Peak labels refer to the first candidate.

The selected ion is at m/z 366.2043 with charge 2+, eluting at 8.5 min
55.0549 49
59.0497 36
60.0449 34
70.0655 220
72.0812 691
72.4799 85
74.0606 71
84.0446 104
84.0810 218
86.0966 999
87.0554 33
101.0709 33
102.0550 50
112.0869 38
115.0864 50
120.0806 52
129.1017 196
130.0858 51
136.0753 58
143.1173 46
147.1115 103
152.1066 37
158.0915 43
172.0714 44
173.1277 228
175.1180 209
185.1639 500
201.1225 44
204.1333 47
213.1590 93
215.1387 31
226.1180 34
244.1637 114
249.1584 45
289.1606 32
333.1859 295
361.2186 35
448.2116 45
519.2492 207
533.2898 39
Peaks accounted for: y1 at 175.1180, y4 at 448.2116, y5 at 519.2492, b2 at 213.1590, y1-NH3 at 158.0915, a2 at 185.1639, immonium S at 60.0449, immonium V at 72.0812, immonium L/I at 86.0966, immonium R-NH3 at 112.0869
Assignment: LVAADSR
Reliability: 0.35
Other possibilities: LVAN[+0.9840]TGR (prob. 0.20); none of these (prob. 0.45)
Measured neutral mass: 730.394 Da

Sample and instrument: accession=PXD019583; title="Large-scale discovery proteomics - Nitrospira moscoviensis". The biological source of the sample is Nitrospira moscoviensis. Sample details: run type: fraction series; strain: M-1; genome: NZ_CP011801.1; material: cells; medium: NOB mineral salts medium with nitrite; setting: membrane bioreactor, steady state; extract: soluble protein fraction, high pH reversed-phase fractionated; fraction: high pH fraction 1. The protease here was trypsin. Note that the instrument was Q Exactive.